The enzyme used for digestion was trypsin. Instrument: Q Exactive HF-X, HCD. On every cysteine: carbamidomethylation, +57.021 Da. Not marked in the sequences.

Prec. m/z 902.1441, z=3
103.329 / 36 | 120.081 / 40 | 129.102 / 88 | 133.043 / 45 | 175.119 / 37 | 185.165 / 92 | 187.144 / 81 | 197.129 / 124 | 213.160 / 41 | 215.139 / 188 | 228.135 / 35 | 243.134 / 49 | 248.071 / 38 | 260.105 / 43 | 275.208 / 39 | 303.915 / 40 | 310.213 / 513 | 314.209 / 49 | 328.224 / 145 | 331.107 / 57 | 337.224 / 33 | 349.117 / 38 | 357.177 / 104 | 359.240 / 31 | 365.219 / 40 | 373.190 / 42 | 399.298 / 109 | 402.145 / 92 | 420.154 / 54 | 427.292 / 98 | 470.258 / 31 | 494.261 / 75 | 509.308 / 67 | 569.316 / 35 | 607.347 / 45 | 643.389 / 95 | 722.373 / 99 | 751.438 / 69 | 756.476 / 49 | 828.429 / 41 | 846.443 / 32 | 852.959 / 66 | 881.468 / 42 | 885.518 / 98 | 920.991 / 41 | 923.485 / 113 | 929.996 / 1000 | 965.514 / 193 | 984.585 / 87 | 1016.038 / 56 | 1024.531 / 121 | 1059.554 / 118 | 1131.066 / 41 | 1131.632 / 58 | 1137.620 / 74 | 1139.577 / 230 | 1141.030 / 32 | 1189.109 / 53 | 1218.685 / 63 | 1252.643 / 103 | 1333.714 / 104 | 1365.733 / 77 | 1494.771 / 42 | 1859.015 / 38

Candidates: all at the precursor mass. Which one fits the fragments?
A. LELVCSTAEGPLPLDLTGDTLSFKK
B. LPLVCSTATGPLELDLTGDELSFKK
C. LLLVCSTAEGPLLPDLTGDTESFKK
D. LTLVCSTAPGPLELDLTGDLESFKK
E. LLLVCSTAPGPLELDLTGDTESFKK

D, peptide LTLVCSTAPGPLELDLTGDLESFKK.

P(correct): 99%
What each peak is:
275.208	y(2)
509.308	y(4)
751.438	y(6)
923.485	y(8)
1024.531	y(9)
1137.620	y(10)
569.316	y(10)++
1252.643	y(11)
1365.733	y(12)
1494.771	y(13)
852.959	y(15)++
881.468	y(16)++
929.996	y(17)++
965.514	y(18)++
1016.038	y(19)++
1059.554	y(20)++
1139.577	y(21)++
1189.109	y(22)++
215.139	b(2)
328.224	b(3)
427.292	b(4)
846.443	b(8)
129.102	y(1)-H2O
920.991	y(17)-H2O++
1131.066	y(21)-NH3++
197.129	b(2)-H2O
310.213	b(3)-H2O
828.429	b(8)-H2O
187.144	a(2)
399.298	a(4)
185.165	internal LV-CO
213.160	internal LV
243.134	internal LE
248.071	internal CS
260.105	internal VC
314.209	internal TLV
331.107	internal CST-H2O
349.117	internal CST
357.177	internal STAP
365.219	internal PGPL
373.190	internal LVC
420.154	internal CSTA
494.261	internal PGPLE
607.347	internal PGPLEL
120.081	immonium F
133.043	immonium C(cam)